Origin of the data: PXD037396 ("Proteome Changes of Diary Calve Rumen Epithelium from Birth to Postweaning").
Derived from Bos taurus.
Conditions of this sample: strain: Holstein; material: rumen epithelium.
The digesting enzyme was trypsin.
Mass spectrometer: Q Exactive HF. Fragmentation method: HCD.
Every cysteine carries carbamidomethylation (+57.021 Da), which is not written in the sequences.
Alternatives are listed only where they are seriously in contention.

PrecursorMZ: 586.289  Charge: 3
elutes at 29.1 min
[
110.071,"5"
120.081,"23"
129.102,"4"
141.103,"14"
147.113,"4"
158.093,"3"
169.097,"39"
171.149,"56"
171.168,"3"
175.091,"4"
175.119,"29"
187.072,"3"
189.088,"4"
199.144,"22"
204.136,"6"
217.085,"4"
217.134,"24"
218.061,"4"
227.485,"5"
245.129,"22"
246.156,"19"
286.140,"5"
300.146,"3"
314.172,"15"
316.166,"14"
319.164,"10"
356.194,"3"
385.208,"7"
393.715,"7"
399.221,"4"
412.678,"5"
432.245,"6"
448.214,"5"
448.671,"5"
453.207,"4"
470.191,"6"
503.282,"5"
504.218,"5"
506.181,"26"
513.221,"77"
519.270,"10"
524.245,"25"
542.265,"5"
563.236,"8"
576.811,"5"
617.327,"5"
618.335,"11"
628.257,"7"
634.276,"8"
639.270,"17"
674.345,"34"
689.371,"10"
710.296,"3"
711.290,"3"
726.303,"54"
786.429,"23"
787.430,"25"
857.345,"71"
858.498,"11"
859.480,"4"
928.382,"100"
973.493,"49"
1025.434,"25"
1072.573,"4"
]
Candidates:
#1 [Delta:H(2)C(2)]-AGDKDDITEPAVCALR: 35%
Measured neutral mass: 1755.845 Da
Labelled peaks:
158.093 y1-17
175.119 y1
385.208 y7-17^2+
393.715 y7^2+
513.221 b5
519.270 y4
618.335 y5
628.257 b6
689.371 y6
786.429 y7